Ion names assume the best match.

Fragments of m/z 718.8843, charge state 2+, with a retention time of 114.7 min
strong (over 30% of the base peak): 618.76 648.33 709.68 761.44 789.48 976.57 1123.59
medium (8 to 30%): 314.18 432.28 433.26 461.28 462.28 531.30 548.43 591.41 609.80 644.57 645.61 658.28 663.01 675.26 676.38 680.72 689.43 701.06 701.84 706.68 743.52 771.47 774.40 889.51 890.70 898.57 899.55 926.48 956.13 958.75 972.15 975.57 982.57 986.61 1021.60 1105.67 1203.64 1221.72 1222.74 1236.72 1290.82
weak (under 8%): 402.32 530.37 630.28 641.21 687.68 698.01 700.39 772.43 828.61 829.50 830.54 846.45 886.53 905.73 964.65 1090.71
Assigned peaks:
648.33 → y6
976.57 → y9
618.76 → y11 2+
1123.59 → y10
761.44 → y7
789.48 → b7
709.68 → p-H2O 2+
1236.72 → y11
889.51 → y8
771.47 → b7-H2O
462.28 → y4
314.18 → b3
591.41 → y5
461.28 → b4
676.38 → b6
890.70 → y8 isotope
975.57 → b9
1203.64 → b11
548.43 → b5
1290.82 → b12
828.61 → b8-H2O
530.37 → b5-H2O
846.45 → b8
1090.71 → b10
630.28 → y6-H2O
Sequence: SLLFSQLGEDLSK
Estimated probability: 0.99
Alternatives: -
Modifications: none | Molecular formula: C64H105N15O22 | Calculated mass: 1435.7559 Da | Mass error: -1.3 ppm | Explained intensity: 62% | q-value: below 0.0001 | Neutral mass: 1435.754 Da | Order taken from the database: S1-L2

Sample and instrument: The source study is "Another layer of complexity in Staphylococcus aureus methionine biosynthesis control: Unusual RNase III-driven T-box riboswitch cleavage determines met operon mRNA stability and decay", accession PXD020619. This one is from Staphylococcus aureus subsp. aureus str. Newman. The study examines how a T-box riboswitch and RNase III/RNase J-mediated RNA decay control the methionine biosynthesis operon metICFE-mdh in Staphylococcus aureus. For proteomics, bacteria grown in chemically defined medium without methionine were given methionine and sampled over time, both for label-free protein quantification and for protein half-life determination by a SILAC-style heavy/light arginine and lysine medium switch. Peptides were produced with trypsin as the protease. The spectra were recorded with CID fragmentation. MS2 resolution: low (0.5 m/z tolerance).